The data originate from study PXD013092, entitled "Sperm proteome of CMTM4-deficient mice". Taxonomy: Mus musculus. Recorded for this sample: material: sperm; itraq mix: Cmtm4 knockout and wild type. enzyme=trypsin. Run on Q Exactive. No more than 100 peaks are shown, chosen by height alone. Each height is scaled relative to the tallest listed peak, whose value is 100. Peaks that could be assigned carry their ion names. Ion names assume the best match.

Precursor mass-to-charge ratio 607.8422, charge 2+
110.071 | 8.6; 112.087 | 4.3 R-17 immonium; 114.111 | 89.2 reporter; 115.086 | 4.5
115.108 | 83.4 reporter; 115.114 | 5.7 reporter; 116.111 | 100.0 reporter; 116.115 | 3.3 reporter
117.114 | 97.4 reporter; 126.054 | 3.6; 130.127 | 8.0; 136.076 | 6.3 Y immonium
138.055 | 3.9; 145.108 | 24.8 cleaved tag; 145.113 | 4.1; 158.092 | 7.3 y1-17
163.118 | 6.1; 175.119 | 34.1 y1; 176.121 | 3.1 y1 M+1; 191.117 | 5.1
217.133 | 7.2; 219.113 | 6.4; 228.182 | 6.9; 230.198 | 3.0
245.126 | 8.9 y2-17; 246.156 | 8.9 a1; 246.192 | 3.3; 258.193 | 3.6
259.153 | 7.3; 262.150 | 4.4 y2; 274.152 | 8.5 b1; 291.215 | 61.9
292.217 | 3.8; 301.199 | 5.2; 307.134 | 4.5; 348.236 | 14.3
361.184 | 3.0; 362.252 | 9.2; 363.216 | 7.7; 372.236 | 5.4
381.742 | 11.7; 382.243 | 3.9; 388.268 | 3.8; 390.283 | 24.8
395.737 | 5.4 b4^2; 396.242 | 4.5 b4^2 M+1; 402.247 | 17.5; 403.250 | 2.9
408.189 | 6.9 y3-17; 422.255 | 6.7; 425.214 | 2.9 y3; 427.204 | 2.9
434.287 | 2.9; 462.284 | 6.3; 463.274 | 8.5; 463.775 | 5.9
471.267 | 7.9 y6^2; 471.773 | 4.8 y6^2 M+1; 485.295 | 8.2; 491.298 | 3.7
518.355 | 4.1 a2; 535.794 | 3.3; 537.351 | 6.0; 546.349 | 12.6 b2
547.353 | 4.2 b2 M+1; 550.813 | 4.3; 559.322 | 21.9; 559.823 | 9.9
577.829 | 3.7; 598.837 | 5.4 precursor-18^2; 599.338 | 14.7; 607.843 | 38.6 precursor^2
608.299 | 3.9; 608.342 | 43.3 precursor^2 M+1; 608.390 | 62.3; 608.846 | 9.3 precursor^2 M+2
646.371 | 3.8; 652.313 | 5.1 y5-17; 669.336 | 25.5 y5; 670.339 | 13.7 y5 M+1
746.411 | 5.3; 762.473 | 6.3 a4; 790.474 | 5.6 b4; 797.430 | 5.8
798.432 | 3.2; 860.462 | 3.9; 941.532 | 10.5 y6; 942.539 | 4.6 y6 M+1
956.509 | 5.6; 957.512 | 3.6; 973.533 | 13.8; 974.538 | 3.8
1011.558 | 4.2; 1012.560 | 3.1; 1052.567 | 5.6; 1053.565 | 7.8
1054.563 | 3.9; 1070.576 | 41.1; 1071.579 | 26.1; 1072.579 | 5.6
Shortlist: {"(+144.10)-EK(+144.10)PFYSR": "98%"}
Mods: an iTRAQ 4-plex tag on the N-terminus and an iTRAQ 4-plex tag on K2
Calculated mass: 1213.6699 Da
Precursor error: -0.0 ppm
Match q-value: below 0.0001
Neutral mass: 1213.670 Da